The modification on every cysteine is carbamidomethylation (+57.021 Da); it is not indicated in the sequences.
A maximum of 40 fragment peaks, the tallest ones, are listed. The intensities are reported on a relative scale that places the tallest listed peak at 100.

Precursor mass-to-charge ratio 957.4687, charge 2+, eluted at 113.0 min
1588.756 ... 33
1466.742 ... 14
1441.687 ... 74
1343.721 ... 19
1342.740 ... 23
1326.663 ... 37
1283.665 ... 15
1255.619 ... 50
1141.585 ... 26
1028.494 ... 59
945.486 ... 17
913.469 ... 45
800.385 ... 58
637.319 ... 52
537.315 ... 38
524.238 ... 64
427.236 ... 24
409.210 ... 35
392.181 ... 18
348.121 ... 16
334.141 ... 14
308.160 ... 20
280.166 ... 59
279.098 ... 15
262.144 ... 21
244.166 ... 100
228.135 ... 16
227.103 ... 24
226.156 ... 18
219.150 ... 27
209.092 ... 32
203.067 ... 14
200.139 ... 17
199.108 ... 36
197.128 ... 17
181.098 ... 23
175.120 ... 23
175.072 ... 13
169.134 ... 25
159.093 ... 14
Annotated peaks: 262.144: y2+ +DK, 409.210: y3+ +F, 524.238: y4+ +D, 637.319: y5+ +L, 800.385: y6+ +Y, 913.469: y7+ +L, 1028.494: y8+ +D, 1141.585: y9+ +I, 1255.619: y10+ +N, 1326.663: y11+ +A, 1441.687: y12+ +N[Deamidated], 1588.756: y13+ +F, 227.103: b2+ +EP, 392.181: y3-NH3+, 209.092: b2-H2O+, 308.160: b3-H2O+, 199.108: a2+, 169.134: PV-CO internal, 197.128: PV internal, 200.139: NI-CO internal, 228.135: NI internal, 334.141: FN[Deamidated]A internal
Best candidate: EPVFN[Deamidated]ANIDLYLDFDK
ID confidence: 90%
Monoisotopic mass: 1912.9095 Da
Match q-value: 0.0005
Residues whose order the peaks leave open: E1-P2, D15-K16

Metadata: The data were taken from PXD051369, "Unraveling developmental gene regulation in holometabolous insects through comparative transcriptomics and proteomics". organism=Bombyx mori. Recorded for this sample: material: whole animal; time: egg, freshly laid (white); stage: egg. The proteins had been digested by trypsin. Acquired on Orbitrap Exploris 480 with HCD.